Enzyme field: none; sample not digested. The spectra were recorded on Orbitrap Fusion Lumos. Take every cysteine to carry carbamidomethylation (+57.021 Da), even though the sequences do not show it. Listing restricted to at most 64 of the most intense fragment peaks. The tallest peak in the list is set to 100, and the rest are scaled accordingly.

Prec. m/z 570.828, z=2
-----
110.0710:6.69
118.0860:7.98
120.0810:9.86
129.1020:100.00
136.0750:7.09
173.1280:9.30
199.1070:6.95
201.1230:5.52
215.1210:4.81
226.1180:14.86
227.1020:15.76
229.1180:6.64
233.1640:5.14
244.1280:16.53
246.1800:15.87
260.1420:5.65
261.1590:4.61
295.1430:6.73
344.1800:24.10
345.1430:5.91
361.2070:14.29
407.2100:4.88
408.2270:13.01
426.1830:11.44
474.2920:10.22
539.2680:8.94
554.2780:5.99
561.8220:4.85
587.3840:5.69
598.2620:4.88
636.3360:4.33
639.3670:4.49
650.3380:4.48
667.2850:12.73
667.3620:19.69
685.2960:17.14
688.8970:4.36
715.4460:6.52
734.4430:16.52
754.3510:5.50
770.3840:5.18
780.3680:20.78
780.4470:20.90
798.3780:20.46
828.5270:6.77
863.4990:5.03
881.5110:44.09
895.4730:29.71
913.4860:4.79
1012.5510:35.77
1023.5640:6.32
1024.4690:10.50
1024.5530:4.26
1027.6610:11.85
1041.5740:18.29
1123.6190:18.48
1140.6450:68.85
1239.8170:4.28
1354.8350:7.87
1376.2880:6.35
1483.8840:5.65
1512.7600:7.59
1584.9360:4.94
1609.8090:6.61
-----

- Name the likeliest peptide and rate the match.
  KMFFLIDKV
Conf.: very strong

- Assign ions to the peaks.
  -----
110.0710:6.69 ?
118.0860:7.98 y1
120.0810:9.86 Imm-F
129.1020:100.00 ?
136.0750:7.09 ?
173.1280:9.30 ?
199.1070:6.95 ?
201.1230:5.52 ?
215.1210:4.81 ?
226.1180:14.86 ?
227.1020:15.76 ?
229.1180:6.64 ?
233.1640:5.14 ?
244.1280:16.53 ?
246.1800:15.87 y2
260.1420:5.65 b2
261.1590:4.61 ?
295.1430:6.73 ?
344.1800:24.10 y3-NH3
345.1430:5.91 ?
361.2070:14.29 y3
407.2100:4.88 b3
408.2270:13.01 int(FFL)
426.1830:11.44 int(MFF)
474.2920:10.22 y4
539.2680:8.94 int(MFFL)
554.2780:5.99 b4
561.8220:4.85 precursor-H2O++
587.3840:5.69 ?
598.2620:4.88 ?
636.3360:4.33 ?
639.3670:4.49 a5
650.3380:4.48 b5-NH3
667.2850:12.73 ?
667.3620:19.69 b5
685.2960:17.14 ?
688.8970:4.36 ?
715.4460:6.52 ?
734.4430:16.52 y6
754.3510:5.50 ?
770.3840:5.18 ?
780.3680:20.78 ?
780.4470:20.90 b6
798.3780:20.46 ?
828.5270:6.77 ?
863.4990:5.03 y7-H2O
881.5110:44.09 y7
895.4730:29.71 b7
913.4860:4.79 ?
1012.5510:35.77 y8
1023.5640:6.32 b8
1024.4690:10.50 ?
1024.5530:4.26 ?
1027.6610:11.85 ?
1041.5740:18.29 ?
1123.6190:18.48 ?
1140.6450:68.85 precursor
1239.8170:4.28 ?
1354.8350:7.87 ?
1376.2880:6.35 ?
1483.8840:5.65 ?
1512.7600:7.59 ?
1584.9360:4.94 ?
1609.8090:6.61 ?
-----

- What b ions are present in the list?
  b2, b3, b4, b5, b6, b7 and b8.